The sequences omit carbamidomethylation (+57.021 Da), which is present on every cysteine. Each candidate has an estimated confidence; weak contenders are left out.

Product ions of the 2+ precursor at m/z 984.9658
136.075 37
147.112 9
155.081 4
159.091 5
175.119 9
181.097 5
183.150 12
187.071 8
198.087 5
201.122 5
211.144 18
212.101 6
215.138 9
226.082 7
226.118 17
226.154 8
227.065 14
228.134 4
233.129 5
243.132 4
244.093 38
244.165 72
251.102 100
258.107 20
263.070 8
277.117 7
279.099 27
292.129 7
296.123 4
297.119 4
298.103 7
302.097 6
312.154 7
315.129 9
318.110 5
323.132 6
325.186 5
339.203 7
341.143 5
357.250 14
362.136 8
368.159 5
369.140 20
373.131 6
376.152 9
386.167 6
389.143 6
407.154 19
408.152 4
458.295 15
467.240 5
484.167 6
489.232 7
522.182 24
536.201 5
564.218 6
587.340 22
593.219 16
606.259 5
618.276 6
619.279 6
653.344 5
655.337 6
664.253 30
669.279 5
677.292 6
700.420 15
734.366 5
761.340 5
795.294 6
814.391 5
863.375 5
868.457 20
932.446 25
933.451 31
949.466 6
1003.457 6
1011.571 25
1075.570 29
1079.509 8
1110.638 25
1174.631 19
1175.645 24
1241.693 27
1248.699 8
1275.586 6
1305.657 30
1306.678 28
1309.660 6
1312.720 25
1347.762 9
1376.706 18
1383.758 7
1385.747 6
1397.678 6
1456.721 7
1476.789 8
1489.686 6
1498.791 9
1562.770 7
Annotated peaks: 136.075 (imm. Y) | 147.112 (y(1)) | 183.150 (int LP-CO) | 187.071 (int DA) | 211.144 (int LP) | 215.138 (int TL) | 226.154 (y(2)-H2O) | 243.132 (int LE) | 244.093 (int QD) | 244.165 (y(2)) | 251.102 (a(2)) | 258.107 (int DAA) | 263.070 (int DM(+15.99)) | 279.099 (b(2)) | 292.129 (int YQ) | 315.129 (int QDA) | 357.250 (y(3)) | 362.136 (int VDM(+15.99)) | 376.152 (int DM(+15.99)I) | 386.167 (int QDAA) | 389.143 (b(3)-H2O) | 407.154 (b(3)) | 458.295 (y(4)) | 489.232 (int DM(+15.99)IL) | 522.182 (b(4)) | 587.340 (y(5)) | 593.219 (b(5)) | 653.344 (y(11)++) | 664.253 (b(6)) | 700.420 (y(6)) | 795.294 (b(7)) | 1011.571 (y(9)-CH4SO) | 1075.570 (y(9)) | 1110.638 (y(10)-CH4SO) | 1174.631 (y(10)) | 1305.657 (y(11)) | 1312.720 (y(12)-CH4SO) | 1376.706 (y(12)) | 1383.758 (y(13)-CH4SO) | 1562.770 (y(14))
Interpretation: DYQDAAMVDM(+15.99)ILETLPK (99%)
Theoretical neutral mass: 1967.9220 Da
Intensity explained: 61%
Bond coverage: 13 of 16
From protein: FLOT (MEDL_56872, A0A8S3UFP1)
Position in protein: 374-390
Order not shown by the fragments: D1-Y2, D9-I11

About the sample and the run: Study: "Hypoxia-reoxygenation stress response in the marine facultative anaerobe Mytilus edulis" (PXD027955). Taxonomy: Mytilus edulis. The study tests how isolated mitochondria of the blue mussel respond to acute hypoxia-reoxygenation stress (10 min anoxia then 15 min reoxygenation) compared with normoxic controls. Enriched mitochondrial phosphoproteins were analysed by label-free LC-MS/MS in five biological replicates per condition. Sample details: material: digestive gland mitochondria; extract: phosphoprotein enrichment; treatment: hypoxia-reoxygenation (10 min anoxia, 15 min reoxygenation). Digestion: trypsin. MS used: Q Exactive.